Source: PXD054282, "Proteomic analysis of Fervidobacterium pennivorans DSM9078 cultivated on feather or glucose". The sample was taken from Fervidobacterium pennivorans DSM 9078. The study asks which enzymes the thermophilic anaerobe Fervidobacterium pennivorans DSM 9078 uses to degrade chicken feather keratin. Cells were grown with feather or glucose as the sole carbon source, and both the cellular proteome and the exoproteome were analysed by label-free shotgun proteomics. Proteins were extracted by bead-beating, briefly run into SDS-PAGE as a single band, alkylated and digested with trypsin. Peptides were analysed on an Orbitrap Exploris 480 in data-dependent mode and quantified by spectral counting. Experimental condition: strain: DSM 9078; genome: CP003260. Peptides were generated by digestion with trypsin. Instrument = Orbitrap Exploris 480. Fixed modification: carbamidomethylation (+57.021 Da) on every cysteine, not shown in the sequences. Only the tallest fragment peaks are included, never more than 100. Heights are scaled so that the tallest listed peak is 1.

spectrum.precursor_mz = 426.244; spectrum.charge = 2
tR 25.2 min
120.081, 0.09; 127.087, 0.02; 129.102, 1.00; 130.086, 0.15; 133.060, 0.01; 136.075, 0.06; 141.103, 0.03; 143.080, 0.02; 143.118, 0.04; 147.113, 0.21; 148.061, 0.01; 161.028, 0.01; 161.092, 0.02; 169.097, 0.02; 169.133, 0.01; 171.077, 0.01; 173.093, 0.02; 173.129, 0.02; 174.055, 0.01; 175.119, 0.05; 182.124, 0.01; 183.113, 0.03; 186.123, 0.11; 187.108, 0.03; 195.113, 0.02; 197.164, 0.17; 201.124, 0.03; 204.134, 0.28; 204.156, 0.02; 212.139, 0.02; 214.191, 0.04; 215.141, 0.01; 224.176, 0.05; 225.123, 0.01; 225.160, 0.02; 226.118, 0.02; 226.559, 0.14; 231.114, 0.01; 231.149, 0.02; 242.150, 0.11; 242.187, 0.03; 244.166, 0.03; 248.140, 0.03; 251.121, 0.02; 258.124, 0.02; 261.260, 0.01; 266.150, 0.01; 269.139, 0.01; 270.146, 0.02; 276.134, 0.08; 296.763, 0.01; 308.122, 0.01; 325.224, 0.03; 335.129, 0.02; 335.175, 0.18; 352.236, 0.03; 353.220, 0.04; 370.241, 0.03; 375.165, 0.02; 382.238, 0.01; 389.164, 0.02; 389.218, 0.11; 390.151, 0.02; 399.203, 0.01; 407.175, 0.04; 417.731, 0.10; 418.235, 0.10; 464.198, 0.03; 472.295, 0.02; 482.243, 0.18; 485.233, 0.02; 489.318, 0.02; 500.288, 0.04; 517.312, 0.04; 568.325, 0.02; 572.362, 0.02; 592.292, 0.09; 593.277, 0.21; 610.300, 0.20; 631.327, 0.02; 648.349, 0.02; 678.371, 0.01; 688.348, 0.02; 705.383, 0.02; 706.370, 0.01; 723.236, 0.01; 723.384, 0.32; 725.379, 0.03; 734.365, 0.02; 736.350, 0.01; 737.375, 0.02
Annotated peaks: 147.113 = y1 +K, 204.134 = y2 +G, 335.175 = y3 +M, 482.243 = y4 +F, 610.300 = y5 +Q, 723.384 = y6 +I, 242.187 = b2 +KI, 370.241 = b3 +Q, 517.312 = b4 +F, 648.349 = b5 +M, 129.102 = y1-H2O, 130.086 = y1-NH3, 186.123 = y2-H2O, 187.108 = y2-NH3, 593.277 = y5-NH3, 224.176 = b2-H2O, 225.160 = b2-NH3, 352.236 = b3-H2O, 353.220 = b3-NH3, 500.288 = b4-NH3, 631.327 = b5-NH3, 688.348 = b6-NH3, 214.191 = a2, 489.318 = a4, 417.731 = precursor-NH3²⁺, 242.150 = int IQ, 248.140 = int QF-CO, 276.134 = int QF, 389.218 = int IQF, 407.175 = int QFM, 464.198 = int QFMG, 120.081 = immonium F, 418.235 = precursor-NH3²⁺ M+1
Putative peptide: KIQFMGK (prob. 99%)
Formula: C39H66N10O9S | Monoisotopic mass: 850.4735 Da | Share of listed intensity explained: 73% | Bond coverage: 6 of 6 | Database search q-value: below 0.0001 | Precursor neutral mass: 850.473 Da | Order not fixed by the main ion series: none